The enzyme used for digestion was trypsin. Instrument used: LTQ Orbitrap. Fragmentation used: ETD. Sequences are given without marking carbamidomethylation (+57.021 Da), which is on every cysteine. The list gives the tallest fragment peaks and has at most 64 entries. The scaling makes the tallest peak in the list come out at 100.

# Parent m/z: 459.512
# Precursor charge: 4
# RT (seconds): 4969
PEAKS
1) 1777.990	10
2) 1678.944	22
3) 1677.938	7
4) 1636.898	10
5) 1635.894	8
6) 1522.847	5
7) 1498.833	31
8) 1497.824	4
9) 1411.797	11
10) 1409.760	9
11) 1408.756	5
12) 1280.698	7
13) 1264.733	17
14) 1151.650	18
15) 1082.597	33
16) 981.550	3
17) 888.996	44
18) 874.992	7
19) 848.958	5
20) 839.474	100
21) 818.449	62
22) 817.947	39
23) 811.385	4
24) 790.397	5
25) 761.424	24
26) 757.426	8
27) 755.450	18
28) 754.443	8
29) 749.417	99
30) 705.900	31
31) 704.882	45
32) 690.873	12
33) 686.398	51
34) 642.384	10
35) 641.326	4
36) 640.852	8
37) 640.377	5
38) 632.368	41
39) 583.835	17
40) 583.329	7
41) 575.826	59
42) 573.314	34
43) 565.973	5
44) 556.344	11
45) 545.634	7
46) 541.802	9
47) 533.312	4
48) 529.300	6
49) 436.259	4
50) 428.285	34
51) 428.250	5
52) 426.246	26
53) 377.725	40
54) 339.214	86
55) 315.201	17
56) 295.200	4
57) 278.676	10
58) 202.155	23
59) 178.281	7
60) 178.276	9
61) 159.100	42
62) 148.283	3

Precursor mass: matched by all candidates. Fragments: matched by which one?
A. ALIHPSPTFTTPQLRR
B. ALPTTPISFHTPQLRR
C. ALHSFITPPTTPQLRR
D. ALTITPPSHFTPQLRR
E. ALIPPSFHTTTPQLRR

Option: C; peptide: ALHSFITPPTTPQLRR. Per candidate, the matched c and z ions number 22 for A, 20 for B, 31 for C, 20 for D and 22 for E.

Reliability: 99%
Explained peaks: z(1) (159.100); c(2) (202.155); z(4)^2 (278.676); z(2) (315.201); c(3) (339.214); z(6)^2 (377.725); c(4) (426.246); z(7)^2 (428.250); z(3) (428.285); c(10)^2 (541.802); z(14)^3 (545.634); z(4) (556.344); c(5) (573.314); z(10)^2 (575.826); z(15)^3 (583.329); z(11)^2 (632.368); c(12)^2 (640.852); c(6) (686.398); c(13)^2 (704.882); z(12)^2 (705.900); z(13)^2 (749.417); z(6) (754.443); z(6)+H (755.450); c(14)^2 (761.424); z(14)^2 (817.947); z(14)^2 13C (818.449); c(15)^2 (839.474); c(9) (981.550); c(10) (1082.597); z(10)+H (1151.650); z(11)+H (1264.733); c(12) (1280.698); c(13) (1408.756); z(12)+H (1411.797); z(13) (1497.824); z(13)+H (1498.833); z(14)+H (1635.894); z(14)+H 13C (1636.898); c(15) (1677.938)